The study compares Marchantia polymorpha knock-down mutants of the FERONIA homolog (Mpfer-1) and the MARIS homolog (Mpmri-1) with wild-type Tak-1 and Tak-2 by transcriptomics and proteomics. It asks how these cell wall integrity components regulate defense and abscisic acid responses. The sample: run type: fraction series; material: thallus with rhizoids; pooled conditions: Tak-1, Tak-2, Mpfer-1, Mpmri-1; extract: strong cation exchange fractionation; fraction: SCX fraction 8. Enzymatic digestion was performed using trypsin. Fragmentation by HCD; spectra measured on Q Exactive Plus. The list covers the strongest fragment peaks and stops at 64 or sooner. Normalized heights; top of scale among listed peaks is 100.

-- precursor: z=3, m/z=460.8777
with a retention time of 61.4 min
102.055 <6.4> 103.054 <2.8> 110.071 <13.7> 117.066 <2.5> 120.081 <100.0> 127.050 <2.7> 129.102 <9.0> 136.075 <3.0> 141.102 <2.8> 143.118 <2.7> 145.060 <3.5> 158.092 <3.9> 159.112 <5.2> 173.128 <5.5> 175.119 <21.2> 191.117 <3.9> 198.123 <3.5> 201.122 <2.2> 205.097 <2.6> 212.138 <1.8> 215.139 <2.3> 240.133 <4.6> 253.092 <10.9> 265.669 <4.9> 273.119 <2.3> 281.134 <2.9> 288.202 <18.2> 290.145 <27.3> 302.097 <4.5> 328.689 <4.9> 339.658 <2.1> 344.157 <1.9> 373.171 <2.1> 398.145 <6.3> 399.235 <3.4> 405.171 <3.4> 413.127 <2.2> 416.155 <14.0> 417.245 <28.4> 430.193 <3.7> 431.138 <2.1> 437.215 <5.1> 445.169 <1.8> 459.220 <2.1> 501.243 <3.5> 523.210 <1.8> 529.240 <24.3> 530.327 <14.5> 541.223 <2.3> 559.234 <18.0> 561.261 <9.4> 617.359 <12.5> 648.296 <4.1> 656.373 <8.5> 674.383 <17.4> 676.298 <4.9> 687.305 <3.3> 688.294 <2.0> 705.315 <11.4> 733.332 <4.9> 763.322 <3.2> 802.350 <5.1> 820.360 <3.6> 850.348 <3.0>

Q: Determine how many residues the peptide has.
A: 12 residues long.

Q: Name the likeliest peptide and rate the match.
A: HDYLFGSVGDDR
ID confidence: confident

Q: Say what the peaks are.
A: 175.119 -> y1 | 290.145 -> y2 | 405.171 -> y3 | 561.261 -> y5 | 281.134 -> y5²⁺ | 648.296 -> y6 | 705.315 -> y7 | 253.092 -> b2 | 127.050 -> b2²⁺ | 416.155 -> b3 | 529.240 -> b4 | 733.332 -> b6 | 820.360 -> b7 | 158.092 -> y1-NH3 | 273.119 -> y2-NH3 | 445.169 -> y4-NH3 | 687.305 -> y7-H2O | 688.294 -> y7-NH3 | 344.157 -> y7-H2O²⁺ | 398.145 -> b3-H2O | 802.350 -> b7-H2O | 501.243 -> a4 | 117.066 -> GS-CO internal | 145.060 -> GS internal | 205.097 -> FG internal | 110.071 -> imm. H | 120.081 -> imm. F | 136.075 -> imm. Y